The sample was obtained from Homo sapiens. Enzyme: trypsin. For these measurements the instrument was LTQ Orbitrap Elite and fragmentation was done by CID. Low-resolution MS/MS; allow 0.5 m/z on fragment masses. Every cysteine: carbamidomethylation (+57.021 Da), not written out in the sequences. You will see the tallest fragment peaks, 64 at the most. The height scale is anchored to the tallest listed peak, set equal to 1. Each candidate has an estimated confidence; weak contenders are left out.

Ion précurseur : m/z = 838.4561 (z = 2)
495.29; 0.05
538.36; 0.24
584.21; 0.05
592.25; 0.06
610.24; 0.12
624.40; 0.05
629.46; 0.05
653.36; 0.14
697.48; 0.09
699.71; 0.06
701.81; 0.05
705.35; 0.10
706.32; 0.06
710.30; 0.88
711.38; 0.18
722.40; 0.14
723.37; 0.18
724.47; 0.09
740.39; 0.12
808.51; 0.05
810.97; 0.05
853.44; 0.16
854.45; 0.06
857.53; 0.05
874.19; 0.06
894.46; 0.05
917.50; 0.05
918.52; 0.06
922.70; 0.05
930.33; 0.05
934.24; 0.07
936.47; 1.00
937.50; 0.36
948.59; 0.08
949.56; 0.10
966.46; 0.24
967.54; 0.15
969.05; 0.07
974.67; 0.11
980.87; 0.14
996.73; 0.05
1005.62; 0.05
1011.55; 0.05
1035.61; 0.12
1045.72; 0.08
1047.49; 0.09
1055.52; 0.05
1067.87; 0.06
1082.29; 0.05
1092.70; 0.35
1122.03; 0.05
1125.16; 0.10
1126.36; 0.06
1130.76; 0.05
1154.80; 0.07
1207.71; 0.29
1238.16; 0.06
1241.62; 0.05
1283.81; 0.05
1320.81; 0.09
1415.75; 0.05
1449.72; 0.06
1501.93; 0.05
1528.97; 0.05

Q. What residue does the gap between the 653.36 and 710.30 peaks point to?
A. Observed 56.94, residue mass 57.02, matched to glycine (G).

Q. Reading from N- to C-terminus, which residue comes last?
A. Arginine, R.

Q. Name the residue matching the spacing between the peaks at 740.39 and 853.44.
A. Measured gap 113.05 versus residue mass 113.08: a match to leucine or isoleucine (L/I).

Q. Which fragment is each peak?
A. 538.36 (y4+) | 653.36 (y5+) | 710.30 (y6+) | 936.47 (y8+) | 1035.61 (y9+) | 1092.70 (y10+) | 1207.71 (y11+) | 1320.81 (y12+) | 584.21 (b6+) | 740.39 (b8+) | 853.44 (b9+) | 966.46 (b10+) | 1501.93 (b15+) | 918.52 (y8-H2O+) | 624.40 (b7-NH3+) | 722.40 (b8-H2O+) | 723.37 (b8-NH3+) | 948.59 (b10-H2O+) | 949.56 (b10-NH3+) | 1005.62 (b11-H2O+) | 1283.81 (b13-H2O+) | 711.38 (y6+ 13C) | 724.47 (b8-NH3+ 13C) | 854.45 (b9+ 13C) | 937.50 (y8+ 13C) | 967.54 (b10+ 13C)

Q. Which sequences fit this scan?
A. LNGALDGVILGDYLSR
ID confidence: 0.99